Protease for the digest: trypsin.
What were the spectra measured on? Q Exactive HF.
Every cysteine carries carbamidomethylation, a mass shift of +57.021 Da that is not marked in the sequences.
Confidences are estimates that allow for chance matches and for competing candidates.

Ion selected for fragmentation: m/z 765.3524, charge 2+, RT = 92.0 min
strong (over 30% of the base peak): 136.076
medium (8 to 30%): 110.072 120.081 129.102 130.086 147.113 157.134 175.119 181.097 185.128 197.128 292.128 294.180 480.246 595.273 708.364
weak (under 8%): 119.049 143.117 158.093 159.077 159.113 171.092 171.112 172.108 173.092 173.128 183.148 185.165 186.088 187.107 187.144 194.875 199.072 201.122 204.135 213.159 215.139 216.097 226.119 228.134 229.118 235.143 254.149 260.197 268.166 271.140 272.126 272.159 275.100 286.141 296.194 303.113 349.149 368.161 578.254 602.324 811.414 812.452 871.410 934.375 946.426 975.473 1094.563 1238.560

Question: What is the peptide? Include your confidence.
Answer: YQGFYYLN(deam)GEFK, confident, 99%

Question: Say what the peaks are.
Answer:
| m/z | ion |
|---|---|
| 136.076 | immonium Y |
| 120.081 | immonium F |
| 129.102 | y1-H2O |
| 147.113 | y1 |
| 595.273 | y5 |
| 292.128 | b2 |
| 294.180 | y2 |
| 480.246 | y4 |
| 130.086 | y1-NH3 |
| 708.364 | y6 |
| 201.122 | internal-LN(deam)-CO |
| 1238.560 | y10 |
| 158.093 | internal-QG-CO |
| 349.149 | b3 |
| 368.161 | internal-GFY |
| 871.410 | y7 |
| 275.100 | b2-NH3 |
| 229.118 | internal-LN(deam) |
| 186.088 | internal-QG |
| 578.254 | y5-NH3 |
| 286.141 | internal-LN(deam)G |

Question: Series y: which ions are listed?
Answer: y1, y2, y4, y5, y6, y7 and y10.

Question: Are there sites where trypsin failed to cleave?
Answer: Missed sites: 0.

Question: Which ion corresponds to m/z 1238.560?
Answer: The m/z 1238.560 peak is y10, meaning the last 10 residues (GFYYLNGEFK), charge 1+.

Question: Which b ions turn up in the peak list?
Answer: b2 and b3.